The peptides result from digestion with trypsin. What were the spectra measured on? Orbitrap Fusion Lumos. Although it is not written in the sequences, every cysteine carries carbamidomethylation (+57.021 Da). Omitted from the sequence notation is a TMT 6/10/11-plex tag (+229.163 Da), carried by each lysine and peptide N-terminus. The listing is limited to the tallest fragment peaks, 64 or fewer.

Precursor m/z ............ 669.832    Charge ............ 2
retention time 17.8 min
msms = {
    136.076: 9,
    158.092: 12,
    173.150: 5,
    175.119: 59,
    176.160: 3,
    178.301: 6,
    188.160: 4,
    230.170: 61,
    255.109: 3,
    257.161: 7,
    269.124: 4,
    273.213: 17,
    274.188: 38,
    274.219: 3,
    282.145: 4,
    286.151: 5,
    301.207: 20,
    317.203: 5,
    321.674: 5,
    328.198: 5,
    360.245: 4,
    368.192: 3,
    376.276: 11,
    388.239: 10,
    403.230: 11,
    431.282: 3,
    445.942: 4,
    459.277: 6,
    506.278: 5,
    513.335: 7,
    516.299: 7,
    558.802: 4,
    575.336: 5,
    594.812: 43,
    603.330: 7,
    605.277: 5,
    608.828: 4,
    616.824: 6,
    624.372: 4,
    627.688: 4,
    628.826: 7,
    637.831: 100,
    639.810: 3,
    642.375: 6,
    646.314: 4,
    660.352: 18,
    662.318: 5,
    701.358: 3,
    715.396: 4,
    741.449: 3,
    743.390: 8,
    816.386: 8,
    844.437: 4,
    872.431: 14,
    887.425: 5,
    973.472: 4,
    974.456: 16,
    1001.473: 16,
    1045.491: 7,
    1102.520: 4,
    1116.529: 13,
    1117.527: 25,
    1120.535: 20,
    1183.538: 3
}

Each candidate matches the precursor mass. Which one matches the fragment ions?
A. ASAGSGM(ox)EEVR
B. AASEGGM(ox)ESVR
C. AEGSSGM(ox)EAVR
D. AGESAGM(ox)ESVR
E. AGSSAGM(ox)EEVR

The peptide is ASAGSGM(ox)EEVR (A). The matched b and y ions number 9 for A, 4 for B, 3 for C, 3 for D and 6 for E.

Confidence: near certain, 99%
Ion assignments:
y1 175.119
y2 274.188
y3 403.230
b1 301.207
b2 388.239
b3 459.277
b4 516.299
b5 603.330
b6 660.352
y1-17 158.092
y2-17 257.161
y8-64 816.386
y9-64 887.425
y10-64 974.456
b7-64 743.390
b8-64 872.431
b9-64 1001.473
a1 273.213
a2 360.245
a3 431.282
a5 575.336
precursor-64^2 637.831
whole tag 230.170